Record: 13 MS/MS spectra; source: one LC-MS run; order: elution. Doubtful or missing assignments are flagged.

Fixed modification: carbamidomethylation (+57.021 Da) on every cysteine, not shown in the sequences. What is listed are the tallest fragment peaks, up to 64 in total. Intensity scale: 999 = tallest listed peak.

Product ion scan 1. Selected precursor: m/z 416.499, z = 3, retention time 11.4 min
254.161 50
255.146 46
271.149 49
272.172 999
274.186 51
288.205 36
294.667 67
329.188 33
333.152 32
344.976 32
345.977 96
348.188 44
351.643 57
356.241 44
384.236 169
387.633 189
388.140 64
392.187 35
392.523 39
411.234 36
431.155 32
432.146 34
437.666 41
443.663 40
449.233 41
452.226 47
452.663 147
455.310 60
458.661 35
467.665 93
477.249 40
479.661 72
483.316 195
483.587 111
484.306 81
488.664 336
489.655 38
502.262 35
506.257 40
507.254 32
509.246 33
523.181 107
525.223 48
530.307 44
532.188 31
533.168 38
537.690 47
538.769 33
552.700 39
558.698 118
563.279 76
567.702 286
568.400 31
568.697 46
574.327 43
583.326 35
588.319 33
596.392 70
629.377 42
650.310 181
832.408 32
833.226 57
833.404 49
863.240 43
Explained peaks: y(2) +PR = 272.17, y(8)^2+ = 467.67, y(9)^2+ +E = 532.19, y(10)^2+ +A = 567.70, y(2)-H2O = 254.16, y(2)-NH3 = 255.15, y(8)-H2O^2+ = 458.66, y(9)-H2O^2+ = 523.18, y(10)-H2O^2+ = 558.70
Leading candidate: IAEYGSDSDPR with a calcium ion in place of two protons (+37.947 Da); the site is not settled
Probability correct: 40%
Alternative assignments: anything else, 60%

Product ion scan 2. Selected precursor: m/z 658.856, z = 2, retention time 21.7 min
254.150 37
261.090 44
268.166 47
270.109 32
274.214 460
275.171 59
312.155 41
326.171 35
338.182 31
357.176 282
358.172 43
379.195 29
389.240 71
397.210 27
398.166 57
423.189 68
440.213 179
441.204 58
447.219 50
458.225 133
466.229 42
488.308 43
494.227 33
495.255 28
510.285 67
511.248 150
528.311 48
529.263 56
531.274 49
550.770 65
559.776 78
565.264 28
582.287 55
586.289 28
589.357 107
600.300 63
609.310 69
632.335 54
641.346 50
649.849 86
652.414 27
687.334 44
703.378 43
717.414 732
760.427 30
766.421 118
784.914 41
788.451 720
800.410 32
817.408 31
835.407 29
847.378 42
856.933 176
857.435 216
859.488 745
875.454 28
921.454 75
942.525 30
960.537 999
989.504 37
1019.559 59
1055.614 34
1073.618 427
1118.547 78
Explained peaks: none
Leading candidate: not identified

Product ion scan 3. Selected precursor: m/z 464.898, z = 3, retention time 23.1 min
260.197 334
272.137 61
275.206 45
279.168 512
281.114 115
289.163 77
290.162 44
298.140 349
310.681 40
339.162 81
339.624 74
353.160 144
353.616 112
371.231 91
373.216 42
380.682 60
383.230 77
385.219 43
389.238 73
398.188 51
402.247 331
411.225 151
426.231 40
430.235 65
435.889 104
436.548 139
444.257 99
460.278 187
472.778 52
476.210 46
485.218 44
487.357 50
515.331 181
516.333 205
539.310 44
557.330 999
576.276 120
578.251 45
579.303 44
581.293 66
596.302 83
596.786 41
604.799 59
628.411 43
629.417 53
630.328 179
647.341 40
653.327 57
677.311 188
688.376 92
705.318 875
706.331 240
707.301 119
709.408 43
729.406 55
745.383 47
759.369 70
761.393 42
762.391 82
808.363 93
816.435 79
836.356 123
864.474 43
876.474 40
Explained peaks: y(2) +LK = 260.20, y(3) +E = 389.24, y(4) +A = 460.28, y(5) +P = 557.33, y(5)^2+ = 279.17, y(6) +M = 688.38, y(11)^2+ = 604.80, y(12)^2+ +P = 653.33, y(12)^3+ = 435.89, b(4) = 426.23, b(7) +AGE(+21.98) = 705.32, b(8) +M = 836.36, y(3)-H2O = 371.23, a(8) = 808.36, internal PAE = 298.14, internal PAEL = 411.23
Leading candidate: SPQLAGEMPAELK + a sodium ion in place of a proton (+21.982 Da) (site open)
Probability correct: 90%

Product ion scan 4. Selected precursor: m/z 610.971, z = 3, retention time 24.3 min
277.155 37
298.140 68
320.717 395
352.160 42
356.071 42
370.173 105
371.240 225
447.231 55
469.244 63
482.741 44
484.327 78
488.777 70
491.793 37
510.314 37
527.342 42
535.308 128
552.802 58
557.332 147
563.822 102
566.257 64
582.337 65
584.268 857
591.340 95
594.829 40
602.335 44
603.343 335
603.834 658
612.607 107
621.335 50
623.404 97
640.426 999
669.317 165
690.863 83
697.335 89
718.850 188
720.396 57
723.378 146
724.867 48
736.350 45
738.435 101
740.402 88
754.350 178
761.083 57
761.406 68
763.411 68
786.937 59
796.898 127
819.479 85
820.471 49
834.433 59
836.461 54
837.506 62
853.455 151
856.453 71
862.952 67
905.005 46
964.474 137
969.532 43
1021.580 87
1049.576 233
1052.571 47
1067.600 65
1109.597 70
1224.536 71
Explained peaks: y(4) = 447.23, y(6) +SY = 697.34, y(7) +G = 754.35, b(6) = 621.34, b(7) +V = 720.40, b(9) +ED = 964.47, b(9)^2+ = 482.74
Leading candidate: LN(+0.98)GHVVVEDLGSYNGTR
Probability correct: 75%
Alternative assignments: anything else, 25%

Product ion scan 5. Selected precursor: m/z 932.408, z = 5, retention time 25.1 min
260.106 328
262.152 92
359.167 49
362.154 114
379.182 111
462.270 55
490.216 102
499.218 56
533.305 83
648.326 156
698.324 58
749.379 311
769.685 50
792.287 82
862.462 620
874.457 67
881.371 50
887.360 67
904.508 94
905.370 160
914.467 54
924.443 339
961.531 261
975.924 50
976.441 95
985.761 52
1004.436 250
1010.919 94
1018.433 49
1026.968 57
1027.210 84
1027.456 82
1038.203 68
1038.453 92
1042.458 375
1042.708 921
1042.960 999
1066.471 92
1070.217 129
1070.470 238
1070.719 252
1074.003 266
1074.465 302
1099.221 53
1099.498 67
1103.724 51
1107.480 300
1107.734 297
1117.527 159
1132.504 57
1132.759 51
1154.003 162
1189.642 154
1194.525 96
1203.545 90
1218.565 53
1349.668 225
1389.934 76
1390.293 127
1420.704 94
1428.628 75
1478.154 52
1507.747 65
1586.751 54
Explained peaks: y(5) = 698.32, y(12) = 1428.63, y(17)^2+ = 975.92, y(19)^2+ +PV = 1074.00, y(20)^2+ +C = 1154.00, y(20)^3+ = 769.69, y(21)^2+ +V = 1203.55, y(25)^2+ = 1478.15, y(25)^3+ = 985.76, b(3) +MVM = 362.15, b(4) +Q = 490.22, y(21)-H2O^2+ = 1194.53
Leading candidate: MVMQPVMCVHCEKAPCEYVCPVNATVHSDEGLNDM(+15.99)VYNR via the M+2 peak
Probability correct: 60%
Alternative assignments: anything else, 40%

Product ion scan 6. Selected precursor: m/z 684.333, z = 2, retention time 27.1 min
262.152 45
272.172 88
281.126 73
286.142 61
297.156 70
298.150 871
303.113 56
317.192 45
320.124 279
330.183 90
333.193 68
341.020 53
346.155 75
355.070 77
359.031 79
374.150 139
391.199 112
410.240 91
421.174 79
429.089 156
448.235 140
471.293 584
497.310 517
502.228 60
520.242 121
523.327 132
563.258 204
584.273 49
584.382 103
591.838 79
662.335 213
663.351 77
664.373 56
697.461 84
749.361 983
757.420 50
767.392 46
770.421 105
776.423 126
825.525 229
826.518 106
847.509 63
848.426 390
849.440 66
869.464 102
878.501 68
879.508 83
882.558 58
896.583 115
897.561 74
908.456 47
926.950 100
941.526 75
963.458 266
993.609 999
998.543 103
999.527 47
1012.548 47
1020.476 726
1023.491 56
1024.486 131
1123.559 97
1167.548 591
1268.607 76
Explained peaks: y(3) +AAR = 317.19, y(4) +M = 448.24, y(5) +D = 563.26, y(6) +V = 662.34, y(7) +S = 749.36, y(8) +V = 848.43, y(9) +D = 963.46, y(10) +G = 1020.48, y(11) +F = 1167.55, y(11)^2+ = 584.27, y(12) +T = 1268.61, b(5) = 520.24, b(3)-H2O = 330.18, b(5)-H2O = 502.23, internal FGD = 320.12, internal TFGD = 421.17
Leading candidate: VTFGDVSVDMAAR
Probability correct: 99%

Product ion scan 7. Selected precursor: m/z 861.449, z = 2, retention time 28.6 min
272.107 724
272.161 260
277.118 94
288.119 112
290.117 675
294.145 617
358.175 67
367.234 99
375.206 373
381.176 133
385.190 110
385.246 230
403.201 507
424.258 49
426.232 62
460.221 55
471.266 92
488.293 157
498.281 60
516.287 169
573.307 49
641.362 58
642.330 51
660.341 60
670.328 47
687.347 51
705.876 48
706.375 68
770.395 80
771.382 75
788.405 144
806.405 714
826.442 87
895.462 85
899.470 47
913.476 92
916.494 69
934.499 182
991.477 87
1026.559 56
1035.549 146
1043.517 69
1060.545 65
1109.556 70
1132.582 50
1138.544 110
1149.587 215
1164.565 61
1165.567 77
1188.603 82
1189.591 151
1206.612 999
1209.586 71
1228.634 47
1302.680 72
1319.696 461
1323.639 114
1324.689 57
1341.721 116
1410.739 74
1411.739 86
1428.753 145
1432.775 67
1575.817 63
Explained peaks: y(2) +FQ = 294.15, y(3) +S = 381.18, y(8) = 806.41, y(9) +K = 934.50, y(10) +T = 1035.55, y(11) +N = 1149.59, y(12) +G = 1206.61, y(13) +L = 1319.70, y(14) +L = 1432.78, b(3) +MSA = 290.12, b(4) +L = 403.20, b(5) +L = 516.29, b(6) +G = 573.31, b(7) +N = 687.35, b(8) +T = 788.41, b(9) +K = 916.49, b(13) = 1228.63, b(14) +L = 1341.72, b(15) +S = 1428.75, b(16) +F = 1575.82, y(2)-NH3 = 277.12, y(12)-H2O = 1188.60, y(12)-NH3 = 1189.59, y(13)-NH3 = 1302.68, b(3)-H2O = 272.11, b(4)-H2O = 385.19, b(7)-NH3 = 670.33, b(9)-NH3 = 899.47, b(14)-NH3 = 1324.69, b(15)-H2O = 1410.74, b(15)-H2O^2+ = 705.88, a(4) = 375.21, a(5) = 488.29, internal SAL = 272.16, internal SALL = 385.25, internal PGASL = 426.23, b(15)-H2O^2+ isotope = 706.38, b(15)-H2O isotope = 1411.74
Leading candidate: MSALLGNTKPGASLSFQ
Probability correct: 99%

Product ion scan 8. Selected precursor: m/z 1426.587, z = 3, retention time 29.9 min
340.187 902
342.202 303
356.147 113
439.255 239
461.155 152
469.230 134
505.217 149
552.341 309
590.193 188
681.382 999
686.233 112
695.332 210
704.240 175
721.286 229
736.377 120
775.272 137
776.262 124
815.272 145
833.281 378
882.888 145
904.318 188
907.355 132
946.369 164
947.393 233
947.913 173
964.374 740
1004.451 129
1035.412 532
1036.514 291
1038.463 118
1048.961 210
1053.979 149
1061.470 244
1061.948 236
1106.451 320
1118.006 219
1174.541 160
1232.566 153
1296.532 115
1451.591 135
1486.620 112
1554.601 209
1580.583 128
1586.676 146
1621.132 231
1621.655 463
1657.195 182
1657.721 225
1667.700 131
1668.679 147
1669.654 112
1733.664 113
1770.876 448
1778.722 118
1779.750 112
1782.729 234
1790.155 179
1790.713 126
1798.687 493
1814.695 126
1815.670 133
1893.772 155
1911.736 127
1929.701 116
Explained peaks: y(4) = 505.22, y(6) +SE = 721.29, y(8) +GE = 907.36, y(9) +G = 964.37, y(10) +A = 1035.41, y(11) +A = 1106.45, y(15) = 1580.58, y(17) +SF = 1814.70, y(18) +D = 1929.70, y(30)^2+ = 1621.13, y(33)^2+ +PEE = 1798.69, b(3) +VIE = 342.20, b(4) +P = 439.26, b(5) +I = 552.34, b(6) +E = 681.38, b(9) +PEE = 1036.51, b(20)^2+ = 1118.01, b(21)^2+ +L = 1174.54, b(30)^2+ = 1657.20, b(33)^2+ +GGE = 1778.72, y(9)-H2O = 946.37, y(33)-NH3^2+ = 1790.16, internal IEP = 340.19, internal EPE = 356.15, internal SEED = 461.16, internal EPIE = 469.23
Leading candidate: VIEPIEPEEPAGRGEDEEEELDSFDDDEAAGGESEEDEI via the M+1 peak
Probability correct: 90%

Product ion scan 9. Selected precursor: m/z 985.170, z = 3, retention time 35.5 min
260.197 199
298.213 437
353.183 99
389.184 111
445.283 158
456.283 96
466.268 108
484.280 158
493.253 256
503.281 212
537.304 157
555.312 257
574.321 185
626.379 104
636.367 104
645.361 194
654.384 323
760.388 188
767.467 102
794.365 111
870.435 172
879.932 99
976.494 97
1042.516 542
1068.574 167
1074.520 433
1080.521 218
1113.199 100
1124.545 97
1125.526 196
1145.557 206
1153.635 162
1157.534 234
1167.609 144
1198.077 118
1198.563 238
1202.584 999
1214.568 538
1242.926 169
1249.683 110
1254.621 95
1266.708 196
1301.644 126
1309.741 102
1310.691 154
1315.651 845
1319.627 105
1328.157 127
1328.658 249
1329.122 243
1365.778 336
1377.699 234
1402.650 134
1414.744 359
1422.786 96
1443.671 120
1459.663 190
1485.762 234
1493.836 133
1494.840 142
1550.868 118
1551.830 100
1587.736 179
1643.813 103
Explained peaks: y(2) +LK = 260.20, y(4) +NE = 503.28, y(5) +A = 574.32, y(6) +A = 645.36, y(7) +D = 760.39, y(9)^2+ +PQ = 493.25, y(10) +G = 1042.52, y(11) +D = 1157.53, y(12) +G = 1214.57, y(14) +ST = 1402.65, y(15) +G = 1459.66, y(17) +GA = 1587.74, y(17)^2+ = 794.37, y(24)^2+ = 1198.08, y(25)^2+ +I = 1254.62, y(26)^2+ +F = 1328.16, y(27)^2+ +V = 1377.70, b(3) +VVV = 298.21, b(4) +F = 445.28, b(10) = 1153.64, b(11) +L = 1266.71, b(12) +V = 1365.78, b(13) +G = 1422.79, b(14) +A = 1493.84, b(15) +G = 1550.87, y(8)-H2O = 870.44, y(26)-NH3^2+ = 1319.63, b(23)-H2O^2+ = 1145.56, y(26)^2+ isotope = 1328.66, b(14) isotope = 1494.84
Leading candidate: VVVFIDEIHTLVGAGSTGDGPQDAANELK via the M+1 peak
Probability correct: 99%

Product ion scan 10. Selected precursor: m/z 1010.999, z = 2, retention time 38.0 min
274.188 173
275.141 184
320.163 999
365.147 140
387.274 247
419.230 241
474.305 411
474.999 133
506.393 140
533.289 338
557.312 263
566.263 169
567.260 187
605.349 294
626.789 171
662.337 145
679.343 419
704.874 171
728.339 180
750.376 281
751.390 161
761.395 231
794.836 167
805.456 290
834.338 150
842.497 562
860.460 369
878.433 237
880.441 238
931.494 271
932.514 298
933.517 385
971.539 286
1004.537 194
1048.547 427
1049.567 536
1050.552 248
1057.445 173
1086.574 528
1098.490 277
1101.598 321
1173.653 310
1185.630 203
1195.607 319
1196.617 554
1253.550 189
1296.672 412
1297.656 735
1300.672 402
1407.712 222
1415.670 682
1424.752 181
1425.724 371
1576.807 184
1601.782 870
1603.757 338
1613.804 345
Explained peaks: y(3) +VLR = 387.27, y(7) = 842.50, y(8) +E = 971.54, y(9) +D = 1086.57, y(10) +V = 1185.63, y(11) +D = 1300.67, y(12) +D = 1415.67, y(13) +W = 1601.78, b(3) +TAF = 320.16, b(4) +V = 419.23
Leading candidate: TAFVWDDVDEPMQVVLR via the M+1 peak
Probability correct: 99%

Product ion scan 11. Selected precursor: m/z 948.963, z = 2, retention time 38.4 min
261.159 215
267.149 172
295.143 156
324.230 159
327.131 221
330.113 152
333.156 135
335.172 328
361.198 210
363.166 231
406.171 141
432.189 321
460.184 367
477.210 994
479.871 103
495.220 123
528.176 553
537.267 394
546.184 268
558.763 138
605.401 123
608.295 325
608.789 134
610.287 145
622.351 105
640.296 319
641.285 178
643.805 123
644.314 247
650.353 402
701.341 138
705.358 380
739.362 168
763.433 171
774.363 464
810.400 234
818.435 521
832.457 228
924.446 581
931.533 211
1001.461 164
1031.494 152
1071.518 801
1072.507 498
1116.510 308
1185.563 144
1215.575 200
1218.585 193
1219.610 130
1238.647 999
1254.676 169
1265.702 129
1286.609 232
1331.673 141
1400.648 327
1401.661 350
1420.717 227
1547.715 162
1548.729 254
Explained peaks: y(13) = 1420.72, b(4) = 363.17, b(5) +N = 477.21, b(10) = 1001.46, b(11) +D = 1116.51, b(12) +V = 1215.58, b(13) +A = 1286.61, b(14) +N = 1400.65, b(15) +F = 1547.72, b(5)-NH3 = 460.18, a(4) = 335.17, b(14) isotope = 1401.66, b(15) isotope = 1548.73
Leading candidate: AAGYNPPTTQDVANFFIA
Probability correct: 90%

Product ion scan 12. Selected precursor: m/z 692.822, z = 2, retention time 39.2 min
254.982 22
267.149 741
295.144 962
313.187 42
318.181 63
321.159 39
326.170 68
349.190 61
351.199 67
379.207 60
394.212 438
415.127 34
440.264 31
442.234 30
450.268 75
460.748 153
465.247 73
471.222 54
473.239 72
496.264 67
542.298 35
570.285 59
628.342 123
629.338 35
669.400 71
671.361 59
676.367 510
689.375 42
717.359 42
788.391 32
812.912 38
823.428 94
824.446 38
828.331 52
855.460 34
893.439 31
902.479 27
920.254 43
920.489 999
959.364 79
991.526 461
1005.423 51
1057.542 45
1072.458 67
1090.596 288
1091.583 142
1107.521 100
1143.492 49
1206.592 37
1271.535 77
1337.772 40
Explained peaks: y(3) +D(+21.98)VC = 415.13, y(6) +QWV = 828.33, y(7) +M = 959.36, y(8) +L = 1072.46, y(9) +A = 1143.49, y(11) +GA = 1271.54, b(4) = 313.19, b(10) = 1107.52, b(11) +V = 1206.59
Leading candidate: IGAALMQWVDVC and a sodium ion in place of a proton (+21.982 Da), position not fixed by the fragments
Probability correct: 40%
Alternative assignments: anything else, 60%

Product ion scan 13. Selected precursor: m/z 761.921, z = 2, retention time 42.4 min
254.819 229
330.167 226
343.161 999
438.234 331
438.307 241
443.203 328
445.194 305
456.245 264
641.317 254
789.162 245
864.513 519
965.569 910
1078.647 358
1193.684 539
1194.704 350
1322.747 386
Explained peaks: y(4) = 438.23, y(8) = 864.51, y(9) +T = 965.57, y(10) +L = 1078.65, y(11) +D = 1193.68, b(3) +SLE = 330.17, b(4) +D = 445.19, b(6)-H2O = 641.32
Leading candidate: SLEDLTTILVSGFK
Probability correct: 90%

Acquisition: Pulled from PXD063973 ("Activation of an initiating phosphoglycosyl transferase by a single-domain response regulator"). Sample source (organism): Myxococcus xanthus DK 1622. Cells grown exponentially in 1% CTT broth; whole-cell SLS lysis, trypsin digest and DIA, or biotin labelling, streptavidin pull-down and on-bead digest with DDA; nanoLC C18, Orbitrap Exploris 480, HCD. The sample: strain: DK1622 background; material: cells. The proteins had been digested by trypsin. MS/MS on Orbitrap Exploris 480, fragmentation by HCD.